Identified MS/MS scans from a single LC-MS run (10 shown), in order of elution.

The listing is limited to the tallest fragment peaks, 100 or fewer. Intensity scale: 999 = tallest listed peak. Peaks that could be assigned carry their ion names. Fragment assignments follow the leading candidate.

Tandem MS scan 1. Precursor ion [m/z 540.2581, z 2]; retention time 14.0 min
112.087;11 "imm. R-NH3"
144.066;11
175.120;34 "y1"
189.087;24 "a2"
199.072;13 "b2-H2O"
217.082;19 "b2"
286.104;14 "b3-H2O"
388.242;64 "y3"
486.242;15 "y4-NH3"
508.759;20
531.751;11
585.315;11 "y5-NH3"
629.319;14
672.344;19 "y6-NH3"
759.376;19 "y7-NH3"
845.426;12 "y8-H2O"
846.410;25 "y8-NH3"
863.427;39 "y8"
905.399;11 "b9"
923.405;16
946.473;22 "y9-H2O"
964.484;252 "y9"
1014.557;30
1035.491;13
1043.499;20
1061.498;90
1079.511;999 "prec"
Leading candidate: DTSSSVDGRR (confidence 0.90)
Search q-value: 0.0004

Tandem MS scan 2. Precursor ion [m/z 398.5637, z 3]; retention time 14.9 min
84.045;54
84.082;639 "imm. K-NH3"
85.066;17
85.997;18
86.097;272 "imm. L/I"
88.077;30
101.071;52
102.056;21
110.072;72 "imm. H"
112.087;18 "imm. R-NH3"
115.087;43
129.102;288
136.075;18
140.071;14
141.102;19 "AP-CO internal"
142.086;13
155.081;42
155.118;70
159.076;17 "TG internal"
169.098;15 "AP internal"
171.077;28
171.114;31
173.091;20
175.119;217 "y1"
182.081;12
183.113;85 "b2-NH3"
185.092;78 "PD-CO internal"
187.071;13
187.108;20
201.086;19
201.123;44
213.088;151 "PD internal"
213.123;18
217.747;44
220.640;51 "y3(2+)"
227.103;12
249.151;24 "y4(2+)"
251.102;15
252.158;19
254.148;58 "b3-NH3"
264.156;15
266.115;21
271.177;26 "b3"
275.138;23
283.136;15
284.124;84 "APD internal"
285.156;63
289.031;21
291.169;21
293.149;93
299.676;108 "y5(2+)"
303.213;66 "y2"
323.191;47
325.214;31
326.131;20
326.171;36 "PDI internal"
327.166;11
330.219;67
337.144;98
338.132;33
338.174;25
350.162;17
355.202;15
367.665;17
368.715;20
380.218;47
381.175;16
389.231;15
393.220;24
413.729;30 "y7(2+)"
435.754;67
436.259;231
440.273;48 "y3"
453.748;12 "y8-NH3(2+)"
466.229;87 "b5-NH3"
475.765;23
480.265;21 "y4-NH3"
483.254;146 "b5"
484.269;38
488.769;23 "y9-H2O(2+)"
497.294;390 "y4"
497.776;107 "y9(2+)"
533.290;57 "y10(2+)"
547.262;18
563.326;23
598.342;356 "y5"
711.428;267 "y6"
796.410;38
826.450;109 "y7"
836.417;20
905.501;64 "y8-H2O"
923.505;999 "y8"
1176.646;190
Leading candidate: KAAPDITGHKR (confidence 0.99)
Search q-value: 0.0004

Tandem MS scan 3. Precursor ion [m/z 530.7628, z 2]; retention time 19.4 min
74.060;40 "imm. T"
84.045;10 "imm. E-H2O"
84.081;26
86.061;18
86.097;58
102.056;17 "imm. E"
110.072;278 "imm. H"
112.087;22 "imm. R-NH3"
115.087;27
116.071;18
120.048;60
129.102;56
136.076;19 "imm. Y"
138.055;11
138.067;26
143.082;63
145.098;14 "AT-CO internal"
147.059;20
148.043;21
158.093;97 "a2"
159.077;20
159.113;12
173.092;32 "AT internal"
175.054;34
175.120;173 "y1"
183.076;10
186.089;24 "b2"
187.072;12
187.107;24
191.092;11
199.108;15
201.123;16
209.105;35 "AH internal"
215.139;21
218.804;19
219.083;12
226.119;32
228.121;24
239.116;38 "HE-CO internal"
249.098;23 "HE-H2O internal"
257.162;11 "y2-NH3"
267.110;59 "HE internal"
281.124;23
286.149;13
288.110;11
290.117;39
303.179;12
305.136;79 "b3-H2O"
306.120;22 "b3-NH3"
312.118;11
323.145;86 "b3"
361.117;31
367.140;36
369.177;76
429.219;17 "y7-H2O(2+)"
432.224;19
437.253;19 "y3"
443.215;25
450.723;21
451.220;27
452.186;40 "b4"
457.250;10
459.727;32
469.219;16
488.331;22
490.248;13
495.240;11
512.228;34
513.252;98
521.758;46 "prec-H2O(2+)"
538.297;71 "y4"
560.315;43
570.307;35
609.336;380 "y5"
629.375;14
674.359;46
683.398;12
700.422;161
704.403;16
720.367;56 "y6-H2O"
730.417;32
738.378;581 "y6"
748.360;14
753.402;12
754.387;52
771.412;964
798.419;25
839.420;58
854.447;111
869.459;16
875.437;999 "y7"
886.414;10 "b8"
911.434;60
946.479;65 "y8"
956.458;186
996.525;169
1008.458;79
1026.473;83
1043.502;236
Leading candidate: NAHEATYVR (confidence 0.99)
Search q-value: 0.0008

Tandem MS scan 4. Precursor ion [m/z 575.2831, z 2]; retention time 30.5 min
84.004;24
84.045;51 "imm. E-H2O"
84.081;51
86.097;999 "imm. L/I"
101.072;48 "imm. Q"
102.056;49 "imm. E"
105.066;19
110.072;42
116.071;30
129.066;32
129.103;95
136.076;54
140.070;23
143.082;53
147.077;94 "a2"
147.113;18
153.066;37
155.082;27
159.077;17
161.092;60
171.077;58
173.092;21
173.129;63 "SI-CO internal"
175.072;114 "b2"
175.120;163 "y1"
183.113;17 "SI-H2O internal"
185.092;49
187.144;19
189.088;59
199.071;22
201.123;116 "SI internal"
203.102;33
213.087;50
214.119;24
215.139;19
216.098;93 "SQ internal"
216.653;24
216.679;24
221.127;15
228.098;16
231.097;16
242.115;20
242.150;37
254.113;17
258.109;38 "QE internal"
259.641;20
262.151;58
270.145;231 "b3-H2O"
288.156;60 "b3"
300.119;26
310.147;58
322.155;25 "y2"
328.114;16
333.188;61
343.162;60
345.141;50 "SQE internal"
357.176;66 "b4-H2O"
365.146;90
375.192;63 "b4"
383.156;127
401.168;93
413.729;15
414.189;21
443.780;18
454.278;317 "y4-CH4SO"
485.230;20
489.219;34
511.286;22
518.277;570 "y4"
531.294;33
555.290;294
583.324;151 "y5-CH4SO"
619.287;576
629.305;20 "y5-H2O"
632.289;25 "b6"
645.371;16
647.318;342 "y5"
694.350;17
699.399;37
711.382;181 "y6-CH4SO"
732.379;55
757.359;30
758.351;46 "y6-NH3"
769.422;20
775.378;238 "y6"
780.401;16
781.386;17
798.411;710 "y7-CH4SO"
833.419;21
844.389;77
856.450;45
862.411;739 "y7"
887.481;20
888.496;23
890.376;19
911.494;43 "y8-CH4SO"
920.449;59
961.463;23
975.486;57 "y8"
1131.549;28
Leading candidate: SSISQEPVM(ox)R (confidence 0.99)
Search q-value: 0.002

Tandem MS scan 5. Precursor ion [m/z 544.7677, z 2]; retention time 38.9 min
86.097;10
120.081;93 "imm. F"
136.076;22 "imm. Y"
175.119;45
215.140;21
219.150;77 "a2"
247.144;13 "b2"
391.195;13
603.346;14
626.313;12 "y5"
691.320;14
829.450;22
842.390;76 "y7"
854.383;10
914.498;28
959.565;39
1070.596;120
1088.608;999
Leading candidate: FVTDNTYTK (confidence 0.90)
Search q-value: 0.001
Likely co-fragmented peptide: ELSRLVSER, charge 2, m/z 544.81; its peaks: y1 175.119, y3 391.195, y5 603.346, b8 914.498, y8 959.565

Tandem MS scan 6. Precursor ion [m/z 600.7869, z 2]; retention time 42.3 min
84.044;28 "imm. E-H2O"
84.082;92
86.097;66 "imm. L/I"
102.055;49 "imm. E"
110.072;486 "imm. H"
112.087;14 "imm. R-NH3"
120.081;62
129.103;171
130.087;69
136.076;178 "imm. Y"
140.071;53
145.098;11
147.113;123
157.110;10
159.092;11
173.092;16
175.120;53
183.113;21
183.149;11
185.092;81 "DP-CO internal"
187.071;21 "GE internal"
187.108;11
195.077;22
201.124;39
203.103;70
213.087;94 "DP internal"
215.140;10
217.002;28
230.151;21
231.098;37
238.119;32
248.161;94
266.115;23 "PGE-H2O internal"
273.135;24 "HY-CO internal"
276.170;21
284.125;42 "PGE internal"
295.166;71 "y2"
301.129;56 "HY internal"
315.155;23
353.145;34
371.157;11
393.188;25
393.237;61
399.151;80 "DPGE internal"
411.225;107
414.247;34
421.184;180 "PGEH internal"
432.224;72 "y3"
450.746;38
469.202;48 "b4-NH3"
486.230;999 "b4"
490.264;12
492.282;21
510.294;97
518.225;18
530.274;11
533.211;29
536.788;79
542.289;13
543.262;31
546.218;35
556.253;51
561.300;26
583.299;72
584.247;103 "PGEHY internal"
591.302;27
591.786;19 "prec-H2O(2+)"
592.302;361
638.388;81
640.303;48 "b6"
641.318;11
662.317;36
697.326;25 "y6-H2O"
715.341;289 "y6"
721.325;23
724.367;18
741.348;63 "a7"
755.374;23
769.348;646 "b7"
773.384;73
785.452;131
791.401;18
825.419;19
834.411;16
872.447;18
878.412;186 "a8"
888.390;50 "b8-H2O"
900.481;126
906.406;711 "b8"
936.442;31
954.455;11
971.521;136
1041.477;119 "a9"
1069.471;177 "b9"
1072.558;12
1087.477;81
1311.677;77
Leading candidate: RDVDPGEHYI (confidence 0.98)
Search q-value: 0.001
Likely co-fragmented peptide: ETADFKVYTK, charge 2, m/z 601.31; its peaks: y1 147.113, b2 231.098, y2 248.161, y3 411.225, y4 510.294, y5 638.388, y6 785.452, y7 900.481, b8 954.455, y8 971.521

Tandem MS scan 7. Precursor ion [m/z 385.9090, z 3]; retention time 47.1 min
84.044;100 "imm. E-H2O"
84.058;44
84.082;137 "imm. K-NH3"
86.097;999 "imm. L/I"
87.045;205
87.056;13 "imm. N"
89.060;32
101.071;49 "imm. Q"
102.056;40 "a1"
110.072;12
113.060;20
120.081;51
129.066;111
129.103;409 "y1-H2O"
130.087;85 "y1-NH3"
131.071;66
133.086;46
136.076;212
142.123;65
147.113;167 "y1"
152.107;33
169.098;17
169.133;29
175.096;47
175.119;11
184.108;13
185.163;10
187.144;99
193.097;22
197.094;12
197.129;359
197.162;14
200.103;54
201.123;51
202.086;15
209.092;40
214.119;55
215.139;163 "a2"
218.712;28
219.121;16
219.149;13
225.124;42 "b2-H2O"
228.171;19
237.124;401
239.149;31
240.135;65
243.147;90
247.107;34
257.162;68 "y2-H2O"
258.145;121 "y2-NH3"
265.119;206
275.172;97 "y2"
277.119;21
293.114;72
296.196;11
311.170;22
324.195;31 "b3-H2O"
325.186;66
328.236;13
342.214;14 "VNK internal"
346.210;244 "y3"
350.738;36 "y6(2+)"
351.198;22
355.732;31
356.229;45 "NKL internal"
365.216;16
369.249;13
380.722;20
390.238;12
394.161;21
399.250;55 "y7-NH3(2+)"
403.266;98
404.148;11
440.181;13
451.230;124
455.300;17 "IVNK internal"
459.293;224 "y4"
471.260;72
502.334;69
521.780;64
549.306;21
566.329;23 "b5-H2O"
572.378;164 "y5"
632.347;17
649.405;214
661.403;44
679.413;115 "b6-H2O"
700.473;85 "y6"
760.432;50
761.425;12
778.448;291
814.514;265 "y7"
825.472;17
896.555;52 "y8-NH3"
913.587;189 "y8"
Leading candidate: EIVNKLIAQK (confidence 0.99)
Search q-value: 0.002

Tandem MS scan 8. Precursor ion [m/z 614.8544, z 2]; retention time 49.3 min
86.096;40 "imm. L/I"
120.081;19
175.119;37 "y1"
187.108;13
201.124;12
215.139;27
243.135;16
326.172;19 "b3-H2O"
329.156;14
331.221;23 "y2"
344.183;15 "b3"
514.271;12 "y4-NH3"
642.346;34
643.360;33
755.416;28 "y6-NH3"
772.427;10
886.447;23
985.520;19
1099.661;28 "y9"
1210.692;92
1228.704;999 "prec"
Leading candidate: ETLLLQAERR (confidence 0.90)
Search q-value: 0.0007

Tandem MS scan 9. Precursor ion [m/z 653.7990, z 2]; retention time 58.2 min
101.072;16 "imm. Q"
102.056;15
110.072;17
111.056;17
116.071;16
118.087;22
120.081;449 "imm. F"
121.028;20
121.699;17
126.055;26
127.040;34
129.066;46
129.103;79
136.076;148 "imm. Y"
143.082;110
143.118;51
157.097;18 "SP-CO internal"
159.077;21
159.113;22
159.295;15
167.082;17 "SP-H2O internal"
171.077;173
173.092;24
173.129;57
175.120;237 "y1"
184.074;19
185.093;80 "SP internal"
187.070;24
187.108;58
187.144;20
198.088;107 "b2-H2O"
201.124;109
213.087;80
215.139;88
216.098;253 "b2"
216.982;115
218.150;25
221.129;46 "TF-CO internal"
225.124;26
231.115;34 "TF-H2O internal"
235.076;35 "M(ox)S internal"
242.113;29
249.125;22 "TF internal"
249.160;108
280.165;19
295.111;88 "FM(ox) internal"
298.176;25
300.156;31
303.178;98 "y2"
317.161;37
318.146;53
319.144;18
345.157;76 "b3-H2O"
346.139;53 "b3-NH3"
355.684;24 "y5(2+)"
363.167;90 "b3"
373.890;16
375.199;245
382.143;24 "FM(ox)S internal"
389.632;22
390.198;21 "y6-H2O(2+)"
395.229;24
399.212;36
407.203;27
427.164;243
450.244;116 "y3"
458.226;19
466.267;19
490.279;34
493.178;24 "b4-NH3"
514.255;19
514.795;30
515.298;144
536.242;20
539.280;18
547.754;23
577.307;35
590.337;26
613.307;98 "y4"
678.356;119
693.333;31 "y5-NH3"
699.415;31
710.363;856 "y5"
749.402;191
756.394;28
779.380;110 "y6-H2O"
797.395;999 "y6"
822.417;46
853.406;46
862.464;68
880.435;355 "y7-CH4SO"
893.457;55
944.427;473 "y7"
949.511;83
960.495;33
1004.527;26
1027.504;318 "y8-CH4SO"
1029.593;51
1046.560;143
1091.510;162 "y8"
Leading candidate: NTFM(ox)SPYFQR (confidence 0.99)
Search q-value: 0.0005

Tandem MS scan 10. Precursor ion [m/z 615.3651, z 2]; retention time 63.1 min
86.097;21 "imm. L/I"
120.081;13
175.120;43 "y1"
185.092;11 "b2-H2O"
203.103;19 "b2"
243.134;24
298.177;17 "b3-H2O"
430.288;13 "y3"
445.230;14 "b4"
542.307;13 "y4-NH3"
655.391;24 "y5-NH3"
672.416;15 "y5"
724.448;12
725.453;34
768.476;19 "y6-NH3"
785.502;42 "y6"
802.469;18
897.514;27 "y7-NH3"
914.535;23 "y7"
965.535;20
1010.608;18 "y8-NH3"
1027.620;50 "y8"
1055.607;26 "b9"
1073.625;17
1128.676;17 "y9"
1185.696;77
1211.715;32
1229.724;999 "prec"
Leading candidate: TTLELLEVRR (confidence 0.99)
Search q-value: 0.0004

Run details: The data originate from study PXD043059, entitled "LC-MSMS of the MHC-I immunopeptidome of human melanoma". Taxonomy: Homo sapiens. Sample conditions: extract: MHC class I immunoprecipitated peptides. Peptides analyzed as is, no protease digest. MS instrument: orbitrap.